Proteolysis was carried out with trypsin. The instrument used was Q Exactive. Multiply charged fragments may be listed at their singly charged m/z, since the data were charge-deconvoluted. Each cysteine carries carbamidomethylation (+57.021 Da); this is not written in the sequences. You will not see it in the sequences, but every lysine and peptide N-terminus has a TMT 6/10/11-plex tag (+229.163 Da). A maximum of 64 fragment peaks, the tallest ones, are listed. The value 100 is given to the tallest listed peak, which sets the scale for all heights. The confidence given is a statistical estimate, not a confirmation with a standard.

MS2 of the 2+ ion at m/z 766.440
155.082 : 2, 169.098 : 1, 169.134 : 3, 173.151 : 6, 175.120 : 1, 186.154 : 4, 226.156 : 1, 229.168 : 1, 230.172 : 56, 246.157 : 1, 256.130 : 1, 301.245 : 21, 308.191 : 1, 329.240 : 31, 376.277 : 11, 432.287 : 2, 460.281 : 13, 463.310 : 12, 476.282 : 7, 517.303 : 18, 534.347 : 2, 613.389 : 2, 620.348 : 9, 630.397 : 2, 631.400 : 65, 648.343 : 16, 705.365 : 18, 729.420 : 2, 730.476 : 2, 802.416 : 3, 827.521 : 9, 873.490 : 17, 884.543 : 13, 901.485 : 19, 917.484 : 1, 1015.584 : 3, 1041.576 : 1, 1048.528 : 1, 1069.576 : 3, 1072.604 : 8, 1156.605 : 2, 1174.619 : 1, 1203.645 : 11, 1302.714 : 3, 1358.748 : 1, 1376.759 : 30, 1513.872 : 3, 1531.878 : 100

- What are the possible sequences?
  VMGMGPVPASK [99%]

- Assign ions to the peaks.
  int(GP) at 155.082, int(PA) at 169.098, whole tag at 230.172, int(PAS) at 256.130, a1 at 301.245, b1 at 329.240, y1 at 376.277, a2 at 432.287, b2 at 460.281, y2 at 463.310, b3 at 517.303, y3 at 534.347, y4-H2O at 613.389, a4 at 620.348, y4 at 631.400, b4 at 648.343, b5 at 705.365, b6 at 802.416, y6 at 827.521, a7 at 873.490, y7 at 884.543, b7 at 901.485, y8 at 1015.584, a9 at 1041.576, b9 at 1069.576, y9 at 1072.604, b10 at 1156.605, y10 at 1203.645, precursor at 1531.878

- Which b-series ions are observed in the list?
  b1, b2, b3, b4, b5, b6, b7, b9 and b10.